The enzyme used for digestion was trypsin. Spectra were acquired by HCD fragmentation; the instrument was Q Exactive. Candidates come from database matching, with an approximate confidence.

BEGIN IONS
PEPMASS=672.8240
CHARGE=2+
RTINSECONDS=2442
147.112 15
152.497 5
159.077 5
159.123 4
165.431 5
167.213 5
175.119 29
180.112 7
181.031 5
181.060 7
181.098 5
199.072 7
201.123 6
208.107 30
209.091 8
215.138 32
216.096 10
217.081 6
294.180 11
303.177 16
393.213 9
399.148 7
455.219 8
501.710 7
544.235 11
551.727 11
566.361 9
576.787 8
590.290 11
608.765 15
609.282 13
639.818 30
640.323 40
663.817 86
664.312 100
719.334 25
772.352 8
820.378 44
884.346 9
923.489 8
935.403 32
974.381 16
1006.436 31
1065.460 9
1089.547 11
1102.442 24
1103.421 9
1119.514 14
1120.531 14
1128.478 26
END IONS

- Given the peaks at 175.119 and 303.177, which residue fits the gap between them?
  Peak-to-peak difference 128.058; matches glutamine (Q), residue mass 128.059.

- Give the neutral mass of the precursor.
  The neutral mass is 1343.633 Da, from (m/z − 1.00728) × 2.

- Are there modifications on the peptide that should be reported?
  None.

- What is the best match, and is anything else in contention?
  QPIADTEASEQR (high)

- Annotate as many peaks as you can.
  precursor-NH3++	664.31
precursor-H2O++	663.82
y_7+	820.38
y_8+	935.40
y_9+	1006.44
b_2-H2O+	208.11
y_1+	175.12
y_6+	719.33
y_2+	303.18
y_10+	1119.51
b_6-NH3+	609.28
y_5+	590.29
b_4-NH3+	393.21
b_2-NH3+	209.09
int DT-H2O	199.07
int DT	217.08
int AS	159.08

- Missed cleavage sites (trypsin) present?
  Zero missed sites.

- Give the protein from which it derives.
  Nucleoporin NUP188 (Nup188, F1LRC6), residues 1539 to 1550.

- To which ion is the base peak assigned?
  The m/z 664.312 peak is precursor-NH3++, meaning the whole peptide after loss of ammonia.